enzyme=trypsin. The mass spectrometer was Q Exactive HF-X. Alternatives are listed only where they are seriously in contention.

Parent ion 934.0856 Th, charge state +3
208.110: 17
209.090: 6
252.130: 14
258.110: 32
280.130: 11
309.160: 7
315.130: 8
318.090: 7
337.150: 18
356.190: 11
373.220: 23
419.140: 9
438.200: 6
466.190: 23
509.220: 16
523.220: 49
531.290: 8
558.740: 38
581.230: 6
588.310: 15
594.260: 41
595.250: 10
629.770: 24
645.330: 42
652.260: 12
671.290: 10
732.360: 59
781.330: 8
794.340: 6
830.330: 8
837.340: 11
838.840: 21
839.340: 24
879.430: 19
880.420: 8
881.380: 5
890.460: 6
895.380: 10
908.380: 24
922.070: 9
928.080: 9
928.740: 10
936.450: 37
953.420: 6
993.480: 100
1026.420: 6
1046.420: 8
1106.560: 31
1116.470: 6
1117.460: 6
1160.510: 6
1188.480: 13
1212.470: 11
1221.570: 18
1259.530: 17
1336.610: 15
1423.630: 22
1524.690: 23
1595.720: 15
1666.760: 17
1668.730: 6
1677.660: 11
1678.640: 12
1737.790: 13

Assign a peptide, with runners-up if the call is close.
QPAGEGEGEAHAAATSDDLGGFSGGGTPTR [0.99]

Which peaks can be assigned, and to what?
y3 +PTR (373.220) | y5 +GT (531.290) | y6 +G (588.310) | y7 +G (645.330) | y8 +S (732.360) | y9 +F (879.430) | y10 +G (936.450) | y11 +G (993.480) | y12 +L (1106.560) | y13 +D (1221.570) | y14 +D (1336.610) | y15 +S (1423.630) | y16 +T (1524.690) | y17 +A (1595.720) | y18 +A (1666.760) | y19 +A (1737.790) | y3-NH3 (356.190) | b2-H2O (208.110) | b2-NH3 (209.090) | b3-NH3 (280.130) | b4-NH3 (337.150) | b5-NH3 (466.190) | b6-NH3 (523.220) | b7-NH3 (652.260) | b9-H2O (837.340) | b10-H2O (908.380) | b11-NH3 (1046.420) | b12-H2O (1116.470) | b12-NH3 (1117.460) | b12-H2O 2+ (558.740) | b13-NH3 (1188.480) | b13-H2O 2+ (594.260) | b14-NH3 (1259.530) | b14-H2O 2+ (629.770) | b17-H2O 2+ (781.330) | b18-NH3 (1677.660) | b18-H2O 2+ (838.840) | b18-NH3 2+ (839.340) | b19-H2O 2+ (895.380) | b22-NH3 2+ (1026.420) | parent-H2O 3+ (928.080) | int. AGE (258.110) | int. AGEG (315.130) | int. SDD (318.090) | int. TSDD (419.140)

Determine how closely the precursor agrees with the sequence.
The calculated m/z comes out at 934.0850, for an error of +0.6 ppm.

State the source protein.
ATP-binding cassette sub-family C member 6 (Abcc6, O88269), residues 854 to 883.